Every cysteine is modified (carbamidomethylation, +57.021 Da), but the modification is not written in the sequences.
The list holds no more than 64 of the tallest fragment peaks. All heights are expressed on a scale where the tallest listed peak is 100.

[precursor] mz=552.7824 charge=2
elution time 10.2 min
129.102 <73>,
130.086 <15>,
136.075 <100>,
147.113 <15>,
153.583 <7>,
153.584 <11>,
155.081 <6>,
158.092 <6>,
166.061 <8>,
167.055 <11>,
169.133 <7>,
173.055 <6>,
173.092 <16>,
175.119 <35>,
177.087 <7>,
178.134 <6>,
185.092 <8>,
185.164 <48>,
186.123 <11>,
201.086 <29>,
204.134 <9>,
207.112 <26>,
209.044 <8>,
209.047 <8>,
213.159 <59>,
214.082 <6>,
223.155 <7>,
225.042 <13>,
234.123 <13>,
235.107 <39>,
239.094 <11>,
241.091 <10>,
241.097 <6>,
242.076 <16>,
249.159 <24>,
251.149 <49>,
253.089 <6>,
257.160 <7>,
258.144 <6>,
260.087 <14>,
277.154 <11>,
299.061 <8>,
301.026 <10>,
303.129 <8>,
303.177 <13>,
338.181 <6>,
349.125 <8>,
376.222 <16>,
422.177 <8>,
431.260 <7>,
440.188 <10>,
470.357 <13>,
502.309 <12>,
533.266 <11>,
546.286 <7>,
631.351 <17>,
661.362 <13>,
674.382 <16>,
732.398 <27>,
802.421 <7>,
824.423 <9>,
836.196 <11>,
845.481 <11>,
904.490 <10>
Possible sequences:
- AEMVKDVQGK [high]
PTMs: none; Matched intensity: 20%; From protein: ATP-dependent protease ATPase subunit HslU (hslU, Q1PX11); Observed mass: 1103.550 Da
Assignments:
129.102 <73> (y(1)-H2O),
130.086 <15> (y(1)-NH3),
136.075 <100> (unknown),
147.113 <15> (y(1)),
153.583 <7> (unknown),
153.584 <11> (unknown),
155.081 <6> (unknown),
158.092 <6> (unknown),
166.061 <8> (unknown),
167.055 <11> (unknown),
169.133 <7> (unknown),
173.055 <6> (unknown),
173.092 <16> (a(2)),
175.119 <35> (unknown),
177.087 <7> (unknown),
178.134 <6> (unknown),
185.092 <8> (unknown),
185.164 <48> (unknown),
186.123 <11> (y(2)-H2O),
201.086 <29> (b(2)),
204.134 <9> (y(2)),
207.112 <26> (unknown),
209.044 <8> (unknown),
209.047 <8> (unknown),
213.159 <59> (unknown),
214.082 <6> (unknown),
223.155 <7> (unknown),
225.042 <13> (unknown),
234.123 <13> (unknown),
235.107 <39> (unknown),
239.094 <11> (unknown),
241.091 <10> (unknown),
241.097 <6> (unknown),
242.076 <16> (unknown),
249.159 <24> (unknown),
251.149 <49> (unknown),
253.089 <6> (unknown),
257.160 <7> (unknown),
258.144 <6> (unknown),
260.087 <14> (unknown),
277.154 <11> (unknown),
299.061 <8> (unknown),
301.026 <10> (unknown),
303.129 <8> (unknown),
303.177 <13> (unknown),
338.181 <6> (unknown),
349.125 <8> (unknown),
376.222 <16> (unknown),
422.177 <8> (unknown),
431.260 <7> (y(4)),
440.188 <10> (unknown),
470.357 <13> (unknown),
502.309 <12> (unknown),
533.266 <11> (unknown),
546.286 <7> (y(5)),
631.351 <17> (unknown),
661.362 <13> (unknown),
674.382 <16> (y(6)),
732.398 <27> (unknown),
802.421 <7> (unknown),
824.423 <9> (unknown),
836.196 <11> (unknown),
845.481 <11> (unknown),
904.490 <10> (y(8))

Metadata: Organisms in this study: Candidatus Kuenenia stuttgartensis and Candidatus Brocadia sapporoensis. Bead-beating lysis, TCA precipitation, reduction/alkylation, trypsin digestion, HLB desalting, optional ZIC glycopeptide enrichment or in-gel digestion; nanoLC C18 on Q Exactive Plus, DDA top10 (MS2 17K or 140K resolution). Experimental condition: material: enrichment culture biomass. Proteolysis was carried out with trypsin. Fragmentation was done with HCD.